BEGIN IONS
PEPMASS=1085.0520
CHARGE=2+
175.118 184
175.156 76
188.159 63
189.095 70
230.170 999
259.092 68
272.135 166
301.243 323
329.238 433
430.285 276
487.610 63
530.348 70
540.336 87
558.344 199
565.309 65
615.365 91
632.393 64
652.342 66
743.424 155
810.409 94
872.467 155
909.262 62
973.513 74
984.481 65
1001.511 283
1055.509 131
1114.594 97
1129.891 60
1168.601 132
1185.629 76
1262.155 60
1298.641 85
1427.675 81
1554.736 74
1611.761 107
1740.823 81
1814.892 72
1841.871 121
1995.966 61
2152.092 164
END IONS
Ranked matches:
#1 [TMT6plex]-VTQGQEEIASSGTSYLNR, 99%
Mods: a TMT 6/10/11-plex tag on the N-terminus | Molecular formula: C88[13C]4H150N25[15N]O34 | Calculated mass: 2168.0912 Da | Intensity explained: 79% | Bond coverage: 13 of 17 | Source protein: Regulator of nonsense transcripts 1 (Upf1, Q9EPU0) | Residues: 756-773 | Precursor neutral mass: 2168.089 Da | Termini: one end was not made by the enzyme | Order not fixed by the main ion series: G12-T13, Y15-N17
Peaks accounted for:
230.170: cleaved tag
329.238: b1
301.243: a1
1001.511: b7
430.285: b2
558.344: b3
175.118: y1
272.135: y2-NH3
743.424: b5
872.467: b6
1168.601: y11
1055.509: y10
1611.761: y15
1114.594: b8
810.409: y7
615.365: b4
540.336: b3-H2O
1185.629: b9
1554.736: y14
973.513: a7
530.348: a3
259.092: int(EE)
652.342: y5
984.481: y9
565.309: y4

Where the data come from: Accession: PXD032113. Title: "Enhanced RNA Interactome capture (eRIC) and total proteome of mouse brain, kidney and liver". Organism(s): Mus musculus. The sample: strain: C57BL/6J; genotype: wild type. The peptides come from proteins digested with trypsin. MS/MS acquired on Orbitrap Fusion Lumos.